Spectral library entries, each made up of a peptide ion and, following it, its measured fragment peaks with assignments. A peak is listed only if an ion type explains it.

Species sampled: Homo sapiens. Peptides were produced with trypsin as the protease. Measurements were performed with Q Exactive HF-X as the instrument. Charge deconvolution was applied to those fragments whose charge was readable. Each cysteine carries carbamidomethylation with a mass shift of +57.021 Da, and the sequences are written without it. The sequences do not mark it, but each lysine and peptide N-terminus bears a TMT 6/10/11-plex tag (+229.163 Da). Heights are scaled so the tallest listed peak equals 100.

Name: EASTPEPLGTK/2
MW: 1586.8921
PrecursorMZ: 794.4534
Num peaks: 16
227.10 6 int PE
230.17 68 cleaved tag
331.22 11 a1
359.21 40 b1
376.28 41 y1
402.26 9 a2
430.25 30 b2
477.32 10 y2
517.28 50 b3
534.34 50 y3
590.34 18 a4
600.32 16 b4-H2O
618.33 67 b4
744.48 100 y5
844.42 32 b6
970.58 26 y7
Assignment confidence: confident